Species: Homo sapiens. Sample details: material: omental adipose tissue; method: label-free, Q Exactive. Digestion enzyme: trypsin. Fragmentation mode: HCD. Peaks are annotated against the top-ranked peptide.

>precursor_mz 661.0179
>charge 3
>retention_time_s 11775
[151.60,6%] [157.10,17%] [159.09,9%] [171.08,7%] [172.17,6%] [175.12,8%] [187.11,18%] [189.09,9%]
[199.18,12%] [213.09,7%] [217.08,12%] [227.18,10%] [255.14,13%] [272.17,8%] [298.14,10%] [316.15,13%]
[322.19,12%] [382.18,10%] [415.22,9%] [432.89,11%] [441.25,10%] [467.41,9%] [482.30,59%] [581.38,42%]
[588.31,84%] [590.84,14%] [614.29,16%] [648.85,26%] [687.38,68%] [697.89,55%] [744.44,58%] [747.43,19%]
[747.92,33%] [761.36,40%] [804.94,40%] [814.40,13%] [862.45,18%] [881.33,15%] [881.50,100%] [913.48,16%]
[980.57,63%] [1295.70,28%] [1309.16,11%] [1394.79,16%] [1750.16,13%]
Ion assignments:
m/z 157.10: b2
m/z 175.12: y1
m/z 189.09: int. TD-CO
m/z 217.08: int. TD
m/z 255.14: y2-NH3
m/z 272.17: y2
m/z 298.14: int. VTD-H2O
m/z 316.15: int. VTD
m/z 415.22: int. VVDT
m/z 441.25: y7(2+)
m/z 482.30: y4
m/z 581.38: y5
m/z 590.84: y10(2+)
m/z 697.89: y12(2+)
m/z 744.44: y6
m/z 747.43: y13(2+)
m/z 804.94: y14(2+)
m/z 862.45: y15(2+)
m/z 881.50: y7
m/z 980.57: y8
m/z 1295.70: y11
m/z 1394.79: y12
Assignment: GVTDN[Deamidated]VVDTVVHYVPLPR, 0.99
Modified residues: deamidation on N5; Theoretical neutral mass: 1980.0316 Da; Matched intensity: 58%; Bond coverage: 14 of 17; Protein match: Perilipin-1 (PLIN1, O60240); Order taken from the database: G1-V2, T9-V10, P15-L16